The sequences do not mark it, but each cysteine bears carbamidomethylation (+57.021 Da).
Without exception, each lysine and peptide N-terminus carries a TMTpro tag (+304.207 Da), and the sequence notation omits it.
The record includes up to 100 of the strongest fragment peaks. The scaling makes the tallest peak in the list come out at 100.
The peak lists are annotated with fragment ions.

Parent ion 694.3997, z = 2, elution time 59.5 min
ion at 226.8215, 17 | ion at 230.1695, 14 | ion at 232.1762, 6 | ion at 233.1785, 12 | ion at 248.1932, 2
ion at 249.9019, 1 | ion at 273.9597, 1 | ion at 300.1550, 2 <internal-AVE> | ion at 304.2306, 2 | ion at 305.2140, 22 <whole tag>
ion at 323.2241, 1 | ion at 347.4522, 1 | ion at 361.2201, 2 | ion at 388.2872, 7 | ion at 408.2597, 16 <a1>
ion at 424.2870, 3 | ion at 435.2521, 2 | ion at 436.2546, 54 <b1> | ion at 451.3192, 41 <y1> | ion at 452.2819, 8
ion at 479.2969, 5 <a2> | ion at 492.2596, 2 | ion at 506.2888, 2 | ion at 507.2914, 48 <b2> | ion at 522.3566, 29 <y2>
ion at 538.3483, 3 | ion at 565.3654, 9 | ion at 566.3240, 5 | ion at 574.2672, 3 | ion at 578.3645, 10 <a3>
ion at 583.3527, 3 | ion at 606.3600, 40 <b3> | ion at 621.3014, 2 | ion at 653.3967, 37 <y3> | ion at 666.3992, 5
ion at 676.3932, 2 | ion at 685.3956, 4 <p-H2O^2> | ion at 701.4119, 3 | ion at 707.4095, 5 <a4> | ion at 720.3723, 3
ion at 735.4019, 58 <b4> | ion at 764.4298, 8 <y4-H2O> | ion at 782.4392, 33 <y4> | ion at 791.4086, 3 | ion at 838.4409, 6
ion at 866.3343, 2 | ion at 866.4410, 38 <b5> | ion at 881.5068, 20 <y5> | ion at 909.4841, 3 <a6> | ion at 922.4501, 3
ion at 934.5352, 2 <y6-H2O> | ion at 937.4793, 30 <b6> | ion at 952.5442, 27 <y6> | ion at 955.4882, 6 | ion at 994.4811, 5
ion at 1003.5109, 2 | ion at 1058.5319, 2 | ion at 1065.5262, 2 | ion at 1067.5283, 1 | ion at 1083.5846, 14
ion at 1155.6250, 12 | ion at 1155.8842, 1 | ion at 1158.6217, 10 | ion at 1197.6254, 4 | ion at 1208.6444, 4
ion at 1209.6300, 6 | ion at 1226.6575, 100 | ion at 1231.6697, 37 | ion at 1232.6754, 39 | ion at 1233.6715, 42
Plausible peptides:
* MAVEMAK, probability 0.99
Chemical formula: C48[13C]14H108N10[15N]4O16S2
Calculated mass: 1386.7860 Da
Precursor mass error: -0.8 ppm
Intensity explained: 56%
Bonds covered: 6 of 6
From protein: 3-oxoacyl-[acyl-carrier-protein] synthase 2 (fabF, Q6MLJ9)
Position in protein: 93-99
Species: Bdellovibrio bacteriovorus
Measured neutral mass: 1386.785 Da

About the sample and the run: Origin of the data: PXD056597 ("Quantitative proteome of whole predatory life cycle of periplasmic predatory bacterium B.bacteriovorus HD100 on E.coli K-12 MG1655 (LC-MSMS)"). The origin of the sample is Bdellovibrio bacteriovorus HD100. The protease here was trypsin. Note that the instrument was Orbitrap Fusion Lumos.